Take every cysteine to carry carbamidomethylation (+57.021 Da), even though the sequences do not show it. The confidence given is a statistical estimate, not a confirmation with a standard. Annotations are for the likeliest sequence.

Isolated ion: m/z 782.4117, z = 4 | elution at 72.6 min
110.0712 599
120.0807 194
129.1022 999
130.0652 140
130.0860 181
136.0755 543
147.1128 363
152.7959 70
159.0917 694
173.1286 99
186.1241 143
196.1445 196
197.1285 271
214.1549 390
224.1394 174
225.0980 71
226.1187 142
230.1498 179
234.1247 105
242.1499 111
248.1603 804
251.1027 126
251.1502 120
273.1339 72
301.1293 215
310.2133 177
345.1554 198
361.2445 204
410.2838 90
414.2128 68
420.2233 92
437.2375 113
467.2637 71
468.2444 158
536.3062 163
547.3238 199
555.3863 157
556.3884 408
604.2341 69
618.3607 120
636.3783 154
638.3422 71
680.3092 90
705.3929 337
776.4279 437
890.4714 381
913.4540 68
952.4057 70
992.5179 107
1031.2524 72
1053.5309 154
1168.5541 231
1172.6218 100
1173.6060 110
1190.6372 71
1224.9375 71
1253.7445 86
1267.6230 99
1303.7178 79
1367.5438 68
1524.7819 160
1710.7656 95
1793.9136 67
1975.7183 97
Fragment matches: y1 +K (147.1128); y2 +T (248.1603); y3 +L (361.2445); y4 +W (547.3238); y5 +A (618.3607); y6 +S (705.3929); y7 +A (776.4279); y8 +N (890.4714); y9 +Y (1053.5309); y10 +D (1168.5541); y11 +V (1267.6230); b2 +QL (242.1499); b10 (1190.6372); b11 +I (1303.7178); y1-H2O (129.1022); y1-NH3 (130.0860); y2-H2O (230.1498); b2-H2O (224.1394); b4-H2O (467.2637); b4-NH3 (468.2444); b10-H2O (1172.6218); b10-NH3 (1173.6060); a2 (214.1549); int GK (186.1241); int IH (251.1502); int HY-CO (273.1339); int HY (301.1293); int SAW (345.1554); int IHY (414.2128); int YAGK (420.2233); H immonium (110.0712); F immonium (120.0807); Y immonium (136.0755); W immonium (159.0917)
Possible identities:
- QLKDKTEFSIIHYAGKVDYNASAWLTK, 0.99
Monoisotopic mass: 3125.6186 Da; Cleavages seen: 14 of 26; Source protein: Myosin-11 (MYH11, P35749); Position in protein: 568-594; Measured neutral mass: 3125.618 Da

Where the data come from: Taxonomy: Homo sapiens. The digestion used trypsin. Peptides were fragmented with HCD.